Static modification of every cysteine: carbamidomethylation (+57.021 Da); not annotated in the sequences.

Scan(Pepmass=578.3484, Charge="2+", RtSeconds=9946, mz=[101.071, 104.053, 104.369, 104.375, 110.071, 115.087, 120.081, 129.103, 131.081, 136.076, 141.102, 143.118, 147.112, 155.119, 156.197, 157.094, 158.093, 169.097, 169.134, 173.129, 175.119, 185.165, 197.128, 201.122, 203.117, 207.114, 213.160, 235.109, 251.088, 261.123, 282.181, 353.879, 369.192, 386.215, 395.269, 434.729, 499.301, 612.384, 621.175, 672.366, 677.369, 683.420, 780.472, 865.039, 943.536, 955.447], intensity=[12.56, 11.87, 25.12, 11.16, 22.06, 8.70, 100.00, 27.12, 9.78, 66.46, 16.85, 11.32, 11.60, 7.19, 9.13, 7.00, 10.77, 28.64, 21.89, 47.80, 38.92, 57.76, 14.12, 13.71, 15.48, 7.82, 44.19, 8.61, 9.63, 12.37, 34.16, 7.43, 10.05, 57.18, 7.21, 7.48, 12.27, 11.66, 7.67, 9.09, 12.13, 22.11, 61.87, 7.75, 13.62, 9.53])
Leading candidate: IVYPALIPGGR - almost certain
Mods: none
Formula: C55H90N14O13
Calculated monoisotopic mass: 1154.6812 Da
Precursor mass error: +0.9 ppm
Matched intensity: 51%
Bonds covered: 7 of 10
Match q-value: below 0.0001
From protein: Heptosyltransferase domain protein (L490_3711, A0ABR4RLQ1)
Location: 278-288
Taxon: Bordetella bronchiseptica
Measured neutral mass: 1154.682 Da
Order taken from the database: I1-V2, P8-G10
Fragment annotation:
y(1) 175.119
y(4) 386.215
y(5) 499.301
y(6) 612.384
y(7) 683.420
y(8) 780.472
y(9) 943.536
b(2) 213.160
y(1)-NH3 158.093
y(4)-NH3 369.192
a(2) 185.165
internal-PA-CO 141.102
internal-PA 169.097
internal-YP 261.123
internal-PAL 282.181
Imm-Y 136.076

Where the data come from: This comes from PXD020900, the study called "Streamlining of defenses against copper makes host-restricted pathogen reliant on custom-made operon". The sample was sourced from Bordetella bronchiseptica. Sample details: material: cells; medium: Stainer-Scholte medium. enzyme=trypsin. What were the spectra measured on? Q Exactive.